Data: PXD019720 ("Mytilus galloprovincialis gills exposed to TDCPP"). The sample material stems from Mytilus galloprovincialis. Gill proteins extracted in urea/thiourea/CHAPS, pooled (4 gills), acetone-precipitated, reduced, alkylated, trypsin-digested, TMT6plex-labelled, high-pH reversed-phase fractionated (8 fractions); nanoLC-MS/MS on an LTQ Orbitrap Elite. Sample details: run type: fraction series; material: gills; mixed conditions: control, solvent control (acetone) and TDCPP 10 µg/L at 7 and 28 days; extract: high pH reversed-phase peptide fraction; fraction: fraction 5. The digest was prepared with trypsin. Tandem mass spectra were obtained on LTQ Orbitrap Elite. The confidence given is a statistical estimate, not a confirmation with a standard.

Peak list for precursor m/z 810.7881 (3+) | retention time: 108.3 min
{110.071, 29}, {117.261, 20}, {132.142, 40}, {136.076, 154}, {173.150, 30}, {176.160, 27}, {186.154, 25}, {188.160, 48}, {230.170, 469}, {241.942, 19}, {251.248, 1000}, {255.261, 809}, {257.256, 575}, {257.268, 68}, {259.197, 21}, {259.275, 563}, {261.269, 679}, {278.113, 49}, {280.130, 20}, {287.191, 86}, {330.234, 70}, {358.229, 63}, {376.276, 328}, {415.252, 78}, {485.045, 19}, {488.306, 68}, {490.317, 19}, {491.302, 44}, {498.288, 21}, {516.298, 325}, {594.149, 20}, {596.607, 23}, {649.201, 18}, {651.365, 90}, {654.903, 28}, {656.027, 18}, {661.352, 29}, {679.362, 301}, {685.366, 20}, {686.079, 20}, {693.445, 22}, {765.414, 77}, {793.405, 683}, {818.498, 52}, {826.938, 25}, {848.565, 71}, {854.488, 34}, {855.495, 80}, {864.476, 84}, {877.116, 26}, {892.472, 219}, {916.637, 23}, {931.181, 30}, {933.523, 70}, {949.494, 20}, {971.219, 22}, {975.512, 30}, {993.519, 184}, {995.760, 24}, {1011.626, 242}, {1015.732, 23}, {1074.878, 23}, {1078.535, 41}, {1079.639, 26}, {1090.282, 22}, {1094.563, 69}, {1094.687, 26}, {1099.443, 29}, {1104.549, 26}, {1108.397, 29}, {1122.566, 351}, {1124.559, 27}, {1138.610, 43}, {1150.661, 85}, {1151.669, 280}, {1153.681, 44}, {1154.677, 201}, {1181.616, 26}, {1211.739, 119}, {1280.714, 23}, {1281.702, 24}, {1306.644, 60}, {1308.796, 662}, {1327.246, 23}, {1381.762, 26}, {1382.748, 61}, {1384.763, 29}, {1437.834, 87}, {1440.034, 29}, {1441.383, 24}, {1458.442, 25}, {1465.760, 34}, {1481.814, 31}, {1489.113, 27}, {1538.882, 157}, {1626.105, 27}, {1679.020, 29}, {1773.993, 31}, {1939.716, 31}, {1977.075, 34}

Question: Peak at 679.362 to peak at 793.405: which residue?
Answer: The residue mass of asparagine (N) is 114.043, which matches the gap of 114.043.

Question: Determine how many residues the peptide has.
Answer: Number of residues: 16.

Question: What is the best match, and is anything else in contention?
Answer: (tmt)-GAGTYNVTEPSIYK(tmt)DK(tmt) (prob. 99%)

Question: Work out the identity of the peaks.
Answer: 136.076 is Y immonium, 230.170 is intact tag, 259.197 is a1, 287.191 is b1, 330.234 is a2, 358.229 is b2, 376.276 is y1, 415.252 is b3, 488.306 is a4, 491.302 is y2, 498.288 is b4-H2O, 516.298 is b4, 651.365 is a5, 654.903 is y7++, 661.352 is b5-H2O, 679.362 is b5, 765.414 is a6, 793.405 is b6, 818.498 is internal PSIYK(tmt), 848.565 is y3, 864.476 is a7, 892.472 is b7, 933.523 is internal PSIYK(tmt)D, 975.512 is b8-H2O, 993.519 is b8, 1011.626 is y4, 1094.563 is a9, 1104.549 is b9-H2O, 1122.566 is b9, 1211.739 is y6, 1306.644 is b11, 1308.796 is y7, 1437.834 is y8, 1538.882 is y9

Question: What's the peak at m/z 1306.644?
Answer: The peak at m/z 1306.644 is the ion b11, which here means the first 11 residues (GAGTYNVTEPS), charge 1+.